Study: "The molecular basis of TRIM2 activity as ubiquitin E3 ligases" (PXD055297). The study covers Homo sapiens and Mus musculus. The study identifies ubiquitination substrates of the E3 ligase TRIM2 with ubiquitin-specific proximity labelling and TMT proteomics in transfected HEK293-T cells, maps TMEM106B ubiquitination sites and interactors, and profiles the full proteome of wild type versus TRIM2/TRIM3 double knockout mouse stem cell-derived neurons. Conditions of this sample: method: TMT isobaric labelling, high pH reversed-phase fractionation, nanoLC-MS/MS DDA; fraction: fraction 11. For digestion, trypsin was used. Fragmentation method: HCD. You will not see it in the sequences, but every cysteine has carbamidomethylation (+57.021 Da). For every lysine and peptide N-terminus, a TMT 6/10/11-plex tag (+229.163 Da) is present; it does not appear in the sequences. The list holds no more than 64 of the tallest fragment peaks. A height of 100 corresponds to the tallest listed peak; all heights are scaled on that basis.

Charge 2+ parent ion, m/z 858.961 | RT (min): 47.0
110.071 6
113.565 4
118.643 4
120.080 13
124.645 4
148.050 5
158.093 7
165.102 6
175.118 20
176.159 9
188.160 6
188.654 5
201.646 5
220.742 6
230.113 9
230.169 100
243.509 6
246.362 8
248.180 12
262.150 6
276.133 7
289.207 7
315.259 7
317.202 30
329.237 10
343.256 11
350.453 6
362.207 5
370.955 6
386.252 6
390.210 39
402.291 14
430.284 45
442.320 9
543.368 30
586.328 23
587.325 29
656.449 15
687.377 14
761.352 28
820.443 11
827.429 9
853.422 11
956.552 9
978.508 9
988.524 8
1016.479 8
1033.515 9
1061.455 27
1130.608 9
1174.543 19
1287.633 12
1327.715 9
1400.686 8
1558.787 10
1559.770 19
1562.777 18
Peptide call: SLILGQDNAADQSR (0.99)
Mods: only the fixed ones
Monoisotopic mass: 1715.9005 Da
Share of listed intensity explained: 54%
Bond coverage: 8 of 13
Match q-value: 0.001
Observed mass: 1715.907 Da
Specificity: one end was not made by the enzyme
Assigned peaks: y1-NH3+ = 158.093, y1+ = 175.118, intact tag = 230.169, y2+ = 262.150, a1+ = 289.207, b1+ = 317.202, y3+ = 390.210, a2+ = 402.291, b2+ = 430.284, b3+ = 543.368, b4+ = 656.449, y7+ = 761.352, b7+ = 956.552, y10+ = 1061.455, y11+ = 1174.543, y12+ = 1287.633, b11+ = 1327.715, y13+ = 1400.686